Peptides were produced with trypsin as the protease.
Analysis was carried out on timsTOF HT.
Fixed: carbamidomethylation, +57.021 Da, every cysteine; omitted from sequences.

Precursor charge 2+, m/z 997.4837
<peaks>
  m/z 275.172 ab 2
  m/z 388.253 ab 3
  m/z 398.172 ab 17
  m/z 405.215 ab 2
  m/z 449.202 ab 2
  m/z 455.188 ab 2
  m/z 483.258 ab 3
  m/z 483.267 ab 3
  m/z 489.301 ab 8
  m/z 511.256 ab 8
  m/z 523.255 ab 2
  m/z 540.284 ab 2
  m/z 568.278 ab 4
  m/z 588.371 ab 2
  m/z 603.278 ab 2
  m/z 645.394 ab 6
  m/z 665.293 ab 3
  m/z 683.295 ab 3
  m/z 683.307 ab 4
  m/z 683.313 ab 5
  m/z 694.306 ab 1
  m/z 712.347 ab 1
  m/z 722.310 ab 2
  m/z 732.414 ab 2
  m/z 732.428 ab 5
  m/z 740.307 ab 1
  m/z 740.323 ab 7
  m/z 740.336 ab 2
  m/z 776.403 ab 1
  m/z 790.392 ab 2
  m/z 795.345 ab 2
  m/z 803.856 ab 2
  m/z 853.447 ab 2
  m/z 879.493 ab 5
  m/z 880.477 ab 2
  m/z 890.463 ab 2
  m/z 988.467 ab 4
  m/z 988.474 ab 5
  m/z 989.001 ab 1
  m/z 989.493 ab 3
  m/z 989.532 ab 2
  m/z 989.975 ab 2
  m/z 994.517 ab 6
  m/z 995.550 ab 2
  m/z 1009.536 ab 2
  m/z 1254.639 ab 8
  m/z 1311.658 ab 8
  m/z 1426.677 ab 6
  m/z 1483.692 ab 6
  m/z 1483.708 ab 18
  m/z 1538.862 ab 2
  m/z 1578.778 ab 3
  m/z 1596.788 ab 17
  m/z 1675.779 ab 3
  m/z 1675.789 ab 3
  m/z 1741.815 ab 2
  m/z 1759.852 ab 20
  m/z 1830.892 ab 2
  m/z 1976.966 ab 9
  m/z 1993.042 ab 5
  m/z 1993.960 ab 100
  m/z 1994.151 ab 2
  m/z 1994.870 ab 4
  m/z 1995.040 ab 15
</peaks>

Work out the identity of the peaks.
[(1993.960, "parent"), (1759.852, "y16"), (1483.708, "y14"), (398.172, "b3"), (1596.788, "y15"), (1254.639, "y11"), (511.256, "b4"), (489.301, "y4"), (1311.658, "y12"), (740.323, "b7"), (645.394, "y6"), (994.517, "y9"), (1426.677, "y13"), (732.428, "y7"), (988.474, "parent-H2O^2"), (879.493, "y8"), (683.307, "b6"), (568.278, "b5"), (665.293, "b6-H2O"), (483.258, "a4"), (1578.778, "y15-H2O"), (388.253, "y3"), (275.172, "y2"), (588.371, "y5"), (405.215, "internal AYLG"), (540.284, "a5"), (790.392, "y15-NH3^2"), (1830.892, "y17"), (449.202, "internal YLGN[Deamidated]"), (722.310, "b7-H2O")]

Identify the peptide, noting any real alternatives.
1. YAYLGN[Deamidated]GPYDFSGVTLQK, high

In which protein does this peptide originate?
T9SS C-terminal target domain-containing protein (D1632_09960, A0A3M7LEH2), residues 218 to 235.

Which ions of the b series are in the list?
b3, b4, b5, b6 and b7.

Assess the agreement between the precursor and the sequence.
The calculated m/z comes out at 997.4807, for an error of +3.0 ppm.